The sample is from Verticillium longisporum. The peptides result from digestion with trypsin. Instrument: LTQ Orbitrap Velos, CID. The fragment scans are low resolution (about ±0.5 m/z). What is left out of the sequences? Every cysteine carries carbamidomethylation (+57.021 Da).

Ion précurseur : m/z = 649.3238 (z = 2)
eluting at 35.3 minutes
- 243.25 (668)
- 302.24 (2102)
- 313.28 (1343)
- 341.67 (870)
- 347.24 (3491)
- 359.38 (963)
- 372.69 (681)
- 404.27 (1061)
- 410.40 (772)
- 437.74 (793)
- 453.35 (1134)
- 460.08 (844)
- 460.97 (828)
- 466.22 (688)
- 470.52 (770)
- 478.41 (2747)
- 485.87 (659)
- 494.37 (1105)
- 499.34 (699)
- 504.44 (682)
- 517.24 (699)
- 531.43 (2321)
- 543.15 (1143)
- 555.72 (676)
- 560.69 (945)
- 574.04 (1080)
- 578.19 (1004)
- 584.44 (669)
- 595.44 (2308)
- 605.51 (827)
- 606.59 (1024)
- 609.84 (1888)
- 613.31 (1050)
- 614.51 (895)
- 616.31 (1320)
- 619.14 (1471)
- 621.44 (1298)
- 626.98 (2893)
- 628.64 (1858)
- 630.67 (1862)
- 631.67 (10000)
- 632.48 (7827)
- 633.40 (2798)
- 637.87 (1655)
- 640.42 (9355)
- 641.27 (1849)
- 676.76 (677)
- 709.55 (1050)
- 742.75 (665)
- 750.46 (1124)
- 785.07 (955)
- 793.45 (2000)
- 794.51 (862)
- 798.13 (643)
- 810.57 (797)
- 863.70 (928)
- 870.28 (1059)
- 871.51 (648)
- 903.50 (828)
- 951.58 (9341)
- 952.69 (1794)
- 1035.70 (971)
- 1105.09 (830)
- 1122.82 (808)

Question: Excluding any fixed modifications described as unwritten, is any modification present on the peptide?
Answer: Nope.

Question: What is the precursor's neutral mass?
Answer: The m/z less the proton mass (1.00728), all multiplied by 2, is 1296.633 Da.

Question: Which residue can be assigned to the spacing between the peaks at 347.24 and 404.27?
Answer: Between the peaks lies a gap of 57.03, matching glycine (G), for which the residue mass is 57.02.

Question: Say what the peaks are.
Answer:
359.38	y3+
531.43	y5+
793.45	y7+
951.58	y9+
347.24	b2+
404.27	b3+
640.42	p-H2O++
794.51	y7+ M+1
952.69	y9+ M+1

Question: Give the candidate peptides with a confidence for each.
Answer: WCGTYVATIAR (prob. 99%)

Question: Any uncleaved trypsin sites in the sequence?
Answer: Missed cleavages: none.

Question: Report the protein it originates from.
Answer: Ribosome biogenesis protein NSA2 homolog (BN1723_010278, A0A0G4KWV8), residues 172 to 182; it is shared, with other genes numbering 3.

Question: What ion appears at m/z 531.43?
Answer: The annotation at m/z 531.43 is y5+, which stands for the last 5 residues (ATIAR), charge 1+.